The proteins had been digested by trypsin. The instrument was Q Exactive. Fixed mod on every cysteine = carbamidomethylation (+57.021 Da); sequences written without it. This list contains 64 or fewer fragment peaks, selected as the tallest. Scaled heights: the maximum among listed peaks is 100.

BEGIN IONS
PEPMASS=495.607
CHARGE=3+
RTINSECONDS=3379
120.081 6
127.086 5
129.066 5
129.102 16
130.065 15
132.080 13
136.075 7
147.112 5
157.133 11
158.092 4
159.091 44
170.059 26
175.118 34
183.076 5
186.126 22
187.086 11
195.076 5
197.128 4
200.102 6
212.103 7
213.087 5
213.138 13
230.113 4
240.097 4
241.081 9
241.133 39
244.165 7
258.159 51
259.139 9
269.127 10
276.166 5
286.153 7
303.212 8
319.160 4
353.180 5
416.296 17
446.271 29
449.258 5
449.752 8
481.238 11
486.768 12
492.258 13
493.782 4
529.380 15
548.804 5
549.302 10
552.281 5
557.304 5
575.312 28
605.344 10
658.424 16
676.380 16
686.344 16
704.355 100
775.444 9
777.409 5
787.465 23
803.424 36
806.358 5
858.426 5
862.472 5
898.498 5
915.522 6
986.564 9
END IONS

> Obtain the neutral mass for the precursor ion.
The calculation (m/z − 1.00728) × 3 returns 1483.799 Da.

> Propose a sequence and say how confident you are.
QELQAQEEILKR
Confidence: almost certain, 99%

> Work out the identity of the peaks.
175.118 is y(1), 303.212 is y(2), 416.296 is y(3), 529.380 is y(4), 658.424 is y(5), 787.465 is y(6), 915.522 is y(7), 986.564 is y(8), 493.782 is y(8)^2, 158.092 is y(1)-NH3, 898.498 is y(7)-NH3, 449.258 is y(7)-H2O^2, 449.752 is y(7)-NH3^2, 548.804 is y(9)-H2O^2, 549.302 is y(9)-NH3^2, 605.344 is y(10)-H2O^2, 240.097 is b(2)-H2O, 241.081 is b(2)-NH3, 353.180 is b(3)-H2O, 481.238 is b(4)-H2O, 552.281 is b(5)-H2O, 230.113 is a(2)